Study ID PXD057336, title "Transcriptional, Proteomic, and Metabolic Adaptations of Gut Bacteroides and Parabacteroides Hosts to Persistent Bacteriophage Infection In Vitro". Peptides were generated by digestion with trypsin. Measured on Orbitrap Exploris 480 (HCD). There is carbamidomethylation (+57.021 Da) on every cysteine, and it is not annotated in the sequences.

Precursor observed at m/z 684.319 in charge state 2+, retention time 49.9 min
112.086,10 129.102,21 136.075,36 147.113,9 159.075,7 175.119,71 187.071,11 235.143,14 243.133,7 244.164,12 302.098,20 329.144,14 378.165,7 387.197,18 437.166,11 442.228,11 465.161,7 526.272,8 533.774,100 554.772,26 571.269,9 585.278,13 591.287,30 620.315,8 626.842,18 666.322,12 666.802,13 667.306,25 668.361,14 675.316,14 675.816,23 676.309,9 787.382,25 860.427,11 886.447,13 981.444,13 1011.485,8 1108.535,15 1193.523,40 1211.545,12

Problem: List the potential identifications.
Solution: {"GEDYVNFRPDR": "very strong, 99%"}

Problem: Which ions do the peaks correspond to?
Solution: y1 175.119 | y3 387.197 | y8^2 533.774 | y9^2 591.287 | b2 187.071 | b3 302.098 | b4 465.161 | b8 981.444 | b10 1193.523 | y4-17 526.272 | y6-17 787.382 | y7-17 886.447 | a2 159.075 | a4 437.166 | parent-18^2 675.316 | internal DYV 378.165 | R-17 immonium 112.086 | Y immonium 136.075

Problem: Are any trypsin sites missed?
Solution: No missed cleavages.